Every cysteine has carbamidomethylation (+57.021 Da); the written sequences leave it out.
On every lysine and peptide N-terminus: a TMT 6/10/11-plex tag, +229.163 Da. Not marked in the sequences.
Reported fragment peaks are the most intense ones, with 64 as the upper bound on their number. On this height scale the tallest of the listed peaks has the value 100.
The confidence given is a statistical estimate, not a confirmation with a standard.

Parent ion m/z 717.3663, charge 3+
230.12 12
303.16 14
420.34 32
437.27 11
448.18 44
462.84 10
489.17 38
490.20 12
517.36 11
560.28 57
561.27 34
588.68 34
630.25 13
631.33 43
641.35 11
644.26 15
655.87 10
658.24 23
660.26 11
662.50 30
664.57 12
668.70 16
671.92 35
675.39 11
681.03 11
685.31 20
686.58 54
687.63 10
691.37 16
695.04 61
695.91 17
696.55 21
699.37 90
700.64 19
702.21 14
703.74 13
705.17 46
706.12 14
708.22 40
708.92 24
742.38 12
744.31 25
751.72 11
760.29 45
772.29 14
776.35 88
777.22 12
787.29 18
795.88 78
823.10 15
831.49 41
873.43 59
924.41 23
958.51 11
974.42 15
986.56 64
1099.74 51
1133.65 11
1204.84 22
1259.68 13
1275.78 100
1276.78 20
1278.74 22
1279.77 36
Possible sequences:
1. SSLSSGQNWTEIAAWQR [90%]
Calculated monoisotopic mass: 2149.0755 Da | Mass error: +0.7 ppm | Intensity explained: 34% | Cleavages seen: 10 of 16 | Residues whose order the peaks leave open: S1-L3, Q7-W9, Q16-R17
Peaks accounted for:
ion	m/z
y2	303.16
y7^2	437.27
y3	489.17
y3 isotope	490.20
b3	517.36
y4	560.28
b9^2	588.68
b10-18^2	630.25
y5	631.33
b5	691.37
b11-18^2	695.04
y11^2	702.21
b11^2	703.74
y6	744.31
b12^2	760.29
b13^2	795.88
b14^2	831.49
y7	873.43
b15^2	924.41
y8	974.42

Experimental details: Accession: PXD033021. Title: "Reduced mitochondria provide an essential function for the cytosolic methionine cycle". Species: Paratrimastix pyriformis. Sample conditions: material: cells; tmt channels: differential centrifugation subcellular fractions (LOPIT). Protein digestion was performed with trypsin. MS instrument: Orbitrap Fusion | fragmentation: CID. Fragment m/z values are accurate only to about 0.5.